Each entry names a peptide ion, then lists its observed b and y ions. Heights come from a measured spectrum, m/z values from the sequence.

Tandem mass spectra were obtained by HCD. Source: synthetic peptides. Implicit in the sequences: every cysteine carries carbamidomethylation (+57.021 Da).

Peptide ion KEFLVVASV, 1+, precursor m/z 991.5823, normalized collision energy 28
  {258.145, 108} b2
  {405.213, 125} b3
  {518.297, 260} b4
  {617.366, 1000} b5
  {716.434, 817} b6
  {787.471, 880} b7
  {874.503, 423} b8

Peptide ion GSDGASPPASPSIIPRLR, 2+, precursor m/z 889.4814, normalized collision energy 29
  {175.119, 124} y1
  {288.203, 21} y2
  {475.178, 28} b6
  {541.357, 78} y4
  {572.231, 17} b7
  {603.870, 47} y11++
  {652.396, 547} y12++
  {695.912, 122} y13++
  {740.321, 21} b9
  {759.941, 1000} y15++
  {817.455, 45} y16++
  {827.353, 26} b10
  {951.610, 85} y8
  {1038.642, 39} y9
  {1206.732, 71} y11
  {1303.784, 71} y12
  {1603.844, 35} b17

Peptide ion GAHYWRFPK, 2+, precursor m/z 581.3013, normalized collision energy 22
  {147.113, 29} y1
  {244.166, 169} y2
  {266.125, 356} b3
  {391.234, 61} y3
  {429.188, 188} b4
  {459.722, 42} b7++
  {508.248, 94} b8++
  {517.272, 1000} y7++
  {547.335, 81} y4
  {552.791, 82} y8++
  {615.267, 28} b5
  {733.414, 337} y5
  {771.369, 55} b6
  {896.478, 381} y6
  {918.437, 123} b7

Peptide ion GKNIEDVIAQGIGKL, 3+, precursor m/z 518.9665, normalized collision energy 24
  {132.102, 188} y1
  {186.124, 278} b2
  {215.655, 6} y4++
  {244.166, 12} y5++
  {260.197, 74} y2
  {271.650, 5} b5++
  {300.167, 7} b3
  {308.195, 181} y6++
  {317.218, 306} y3
  {329.164, 37} b6++
  {343.713, 307} y7++
  {378.698, 192} b7++
  {400.255, 184} y8++
  {413.251, 65} b4
  {430.302, 143} y4
  {435.240, 235} b8++
  {449.790, 18} y9++
  {470.759, 240} b9++
  {487.324, 1000} y5
  {507.303, 7} y10++
  {534.788, 61} b10++
  {542.293, 102} b5
  {563.299, 84} b11++
  {571.824, 9} y11++
  {615.382, 434} y6
  {619.841, 48} b12++
  {648.351, 19} b13++
  {657.320, 244} b6
  {686.420, 948} y7
  {712.399, 98} b14++
  {756.389, 992} b7
  {799.504, 195} y8
  {869.473, 402} b8
  {898.572, 8} y9
  {940.510, 150} b9
  {1013.599, 9} y10
  {1068.568, 24} b10
  {1125.590, 38} b11
  {1238.674, 31} b12
  {1295.695, 20} b13

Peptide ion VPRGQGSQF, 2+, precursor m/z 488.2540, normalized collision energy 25
  {166.086, 663} y1
  {197.128, 40} b2
  {294.145, 192} y2
  {298.169, 25} b6++
  {341.685, 132} b7++
  {353.230, 67} b3
  {381.177, 43} y3
  {405.714, 1000} b8++
  {410.251, 27} b4
  {438.198, 29} y4
  {438.720, 641} y8++
  {538.310, 260} b5
  {595.331, 289} b6
  {623.278, 39} y6
  {682.363, 831} b7
  {779.379, 128} y7
  {810.422, 966} b8
  {876.432, 336} y8

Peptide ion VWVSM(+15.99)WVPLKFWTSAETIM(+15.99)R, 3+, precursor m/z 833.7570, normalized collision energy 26
  {175.119, 118} y1
  {286.155, 852} b2
  {385.223, 150} b3
  {435.238, 26} y3
  {462.726, 30} y8++
  {536.286, 111} y4
  {619.291, 196} b5
  {665.329, 202} y5
  {693.348, 177} y11++
  {695.373, 94} b11++
  {736.366, 139} y6
  {788.413, 43} b12++
  {798.416, 1000} y13++
  {805.370, 306} b6
  {823.398, 372} y7
  {838.937, 86} b13++
  {847.950, 293} y14++
  {904.439, 316} b7
  {924.445, 496} y8
  {940.990, 265} y15++
  {1014.508, 167} y16++
  {1058.024, 632} y17++
  {1107.558, 684} y18++
  {1110.525, 119} y9
  {1114.575, 41} b9
  {1200.598, 74} y19++
  {1257.593, 128} y10
  {1389.739, 72} b11

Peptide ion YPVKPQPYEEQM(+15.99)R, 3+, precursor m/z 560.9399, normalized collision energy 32
  {175.119, 260} y1
  {261.123, 421} b2
  {322.154, 67} y2
  {357.203, 35} b6++
  {360.192, 157} b3
  {405.729, 252} b7++
  {450.213, 249} y3
  {484.711, 583} y7++
  {487.261, 47} b8++
  {488.287, 107} b4
  {579.255, 560} y4
  {597.266, 556} y9++
  {661.314, 710} y10++
  {708.298, 944} y5
  {710.848, 225} y11++
  {713.398, 400} b6
  {759.375, 604} y12++
  {810.451, 58} b7
  {871.361, 371} y6
  {968.414, 1000} y7
  {1096.473, 45} y8
  {1193.526, 857} y9